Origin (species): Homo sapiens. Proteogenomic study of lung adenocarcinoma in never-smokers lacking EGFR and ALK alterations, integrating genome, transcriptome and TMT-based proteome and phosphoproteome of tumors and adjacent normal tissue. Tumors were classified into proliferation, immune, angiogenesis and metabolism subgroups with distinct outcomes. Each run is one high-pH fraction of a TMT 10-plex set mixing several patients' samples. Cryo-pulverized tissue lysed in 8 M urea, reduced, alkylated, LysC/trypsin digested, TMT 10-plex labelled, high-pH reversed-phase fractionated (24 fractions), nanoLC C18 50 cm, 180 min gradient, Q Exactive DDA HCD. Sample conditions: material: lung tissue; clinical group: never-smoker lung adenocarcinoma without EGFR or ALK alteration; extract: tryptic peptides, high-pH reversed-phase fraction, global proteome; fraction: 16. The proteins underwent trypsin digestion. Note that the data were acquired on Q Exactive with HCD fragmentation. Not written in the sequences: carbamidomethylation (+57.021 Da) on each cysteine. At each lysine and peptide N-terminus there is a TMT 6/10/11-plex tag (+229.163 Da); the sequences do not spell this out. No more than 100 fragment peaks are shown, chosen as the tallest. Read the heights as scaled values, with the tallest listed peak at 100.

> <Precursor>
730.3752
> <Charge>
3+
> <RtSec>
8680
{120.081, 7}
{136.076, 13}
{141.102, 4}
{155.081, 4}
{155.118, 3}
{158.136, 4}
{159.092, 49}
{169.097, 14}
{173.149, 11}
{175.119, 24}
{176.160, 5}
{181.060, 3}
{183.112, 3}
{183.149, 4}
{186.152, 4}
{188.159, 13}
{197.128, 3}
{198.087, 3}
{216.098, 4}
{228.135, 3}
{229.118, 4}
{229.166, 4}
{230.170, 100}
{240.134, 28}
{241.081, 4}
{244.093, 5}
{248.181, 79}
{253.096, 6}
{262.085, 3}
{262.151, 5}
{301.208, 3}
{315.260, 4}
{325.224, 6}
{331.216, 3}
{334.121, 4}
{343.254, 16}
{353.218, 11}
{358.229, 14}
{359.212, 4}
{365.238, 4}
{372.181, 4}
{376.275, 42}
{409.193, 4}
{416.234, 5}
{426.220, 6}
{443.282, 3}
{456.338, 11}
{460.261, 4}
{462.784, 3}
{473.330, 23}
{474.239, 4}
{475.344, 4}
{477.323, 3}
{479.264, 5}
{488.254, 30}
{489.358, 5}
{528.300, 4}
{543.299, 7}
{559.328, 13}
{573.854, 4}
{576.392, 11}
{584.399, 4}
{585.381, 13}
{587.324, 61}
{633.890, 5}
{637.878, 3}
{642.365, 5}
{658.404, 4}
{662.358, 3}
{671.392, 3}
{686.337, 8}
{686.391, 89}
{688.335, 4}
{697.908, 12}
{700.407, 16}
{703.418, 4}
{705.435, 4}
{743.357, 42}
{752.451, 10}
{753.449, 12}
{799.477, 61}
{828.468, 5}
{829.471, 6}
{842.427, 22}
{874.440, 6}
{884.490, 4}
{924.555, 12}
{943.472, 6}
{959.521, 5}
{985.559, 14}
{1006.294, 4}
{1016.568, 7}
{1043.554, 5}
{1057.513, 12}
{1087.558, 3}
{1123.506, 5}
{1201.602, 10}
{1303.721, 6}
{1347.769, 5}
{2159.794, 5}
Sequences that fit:
1. EEVVLWM(ox)NTVGPYHNR (confidence 0.99)
Modifications: oxidation on M7; Elemental formula: C95[13C]4H150N25[15N]O28S; Calculated mass: 2188.0938 Da; Precursor mass error: +4.5 ppm; Matched intensity: 48%; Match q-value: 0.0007; Taxon: Homo sapiens; Observed mass: 2188.104 Da
Assignments: 175.12 y1, 426.22 y3, 686.34 y5, 743.36 y6, 372.18 y6 2+, 842.43 y7, 943.47 y8, 1057.51 y9, 359.21 b1, 488.25 b2, 587.32 b3, 686.39 b4, 799.48 b5, 985.56 b6, 409.19 y3-NH3, 331.22 a1, 460.26 a2, 559.33 a3, 136.08 imm(Y), 159.09 imm(W), 230.17 whole tag